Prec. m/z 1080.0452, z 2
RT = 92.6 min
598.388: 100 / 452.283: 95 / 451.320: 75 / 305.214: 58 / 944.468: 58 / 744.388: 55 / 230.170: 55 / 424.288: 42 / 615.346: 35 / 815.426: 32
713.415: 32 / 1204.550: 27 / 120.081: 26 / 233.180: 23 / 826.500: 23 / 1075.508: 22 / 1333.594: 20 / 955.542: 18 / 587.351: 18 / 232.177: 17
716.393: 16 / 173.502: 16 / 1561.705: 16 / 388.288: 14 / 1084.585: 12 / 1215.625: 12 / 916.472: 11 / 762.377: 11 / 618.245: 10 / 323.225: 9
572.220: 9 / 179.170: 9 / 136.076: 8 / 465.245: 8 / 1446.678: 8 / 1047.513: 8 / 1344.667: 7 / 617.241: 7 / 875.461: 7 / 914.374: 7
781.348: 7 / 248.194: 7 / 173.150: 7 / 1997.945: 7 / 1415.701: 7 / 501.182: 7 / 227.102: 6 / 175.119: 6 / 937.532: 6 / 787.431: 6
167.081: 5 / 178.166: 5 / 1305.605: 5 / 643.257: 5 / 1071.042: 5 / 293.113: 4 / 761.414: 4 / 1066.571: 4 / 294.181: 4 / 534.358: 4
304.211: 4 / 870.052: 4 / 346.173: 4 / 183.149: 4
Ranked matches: {"[TMTpro]-FYEAEMEELDFK[TMTpro]": "99%"}
Modifications: a TMTpro tag on the N-terminus and a TMTpro tag on K12; Formula: C87[13C]14H149N15[15N]4O30S; Calculated monoisotopic mass: 2158.0790 Da; Explained intensity: 75%; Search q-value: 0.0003; Neutral mass: 2158.076 Da; Order taken from the database: none
Labelled peaks: 120.081 Imm-F; 136.076 Imm-Y; 293.113 internal-YE; 305.214 whole tag; 424.288 a1; 451.320 y1; 452.283 b1; 587.351 a2; 598.388 y2; 615.346 b2; 713.415 y3; 716.393 a3; 744.388 b3; 787.431 a4; 815.426 b4; 826.500 y4; 916.472 a5; 937.532 y5-H2O; 944.468 b5; 955.542 y5; 1047.513 a6; 1066.571 y6-H2O; 1071.042 precursor-H2O++; 1075.508 b6; 1084.585 y6; 1204.550 b7; 1215.625 y7; 1305.605 a8; 1333.594 b8; 1344.667 y8; 1415.701 y9; 1446.678 b9; 1561.705 b10

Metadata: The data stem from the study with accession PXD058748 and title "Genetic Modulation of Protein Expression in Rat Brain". Species: Rattus norvegicus. Recorded for this sample: material: whole brain. Protease for the digest: trypsin. The peptide ions were fragmented by HCD; the mass spectrometer was Orbitrap Fusion.